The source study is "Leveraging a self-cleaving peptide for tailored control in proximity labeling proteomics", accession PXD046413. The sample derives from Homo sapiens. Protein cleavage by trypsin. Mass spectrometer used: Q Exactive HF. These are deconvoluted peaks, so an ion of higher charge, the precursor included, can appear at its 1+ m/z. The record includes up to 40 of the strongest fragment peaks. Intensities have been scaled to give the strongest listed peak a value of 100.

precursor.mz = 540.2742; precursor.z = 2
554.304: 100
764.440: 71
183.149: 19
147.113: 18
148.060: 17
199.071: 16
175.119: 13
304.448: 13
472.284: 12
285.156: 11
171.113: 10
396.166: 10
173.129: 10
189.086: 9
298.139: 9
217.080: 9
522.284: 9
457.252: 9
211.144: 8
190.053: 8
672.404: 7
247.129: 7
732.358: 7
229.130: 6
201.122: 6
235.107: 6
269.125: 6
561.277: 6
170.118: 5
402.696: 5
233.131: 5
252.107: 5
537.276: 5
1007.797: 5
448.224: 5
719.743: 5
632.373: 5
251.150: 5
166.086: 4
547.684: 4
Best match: AVNYVGAGTVE
Estimated probability: 80%
Alternative assignments: anything else (20%)
Precursor neutral mass: 1078.534 Da
Annotated peaks: y1 (148.060), y2 (247.129), b2 (171.113), b3 (285.156), b4 (448.224), b8 (732.358)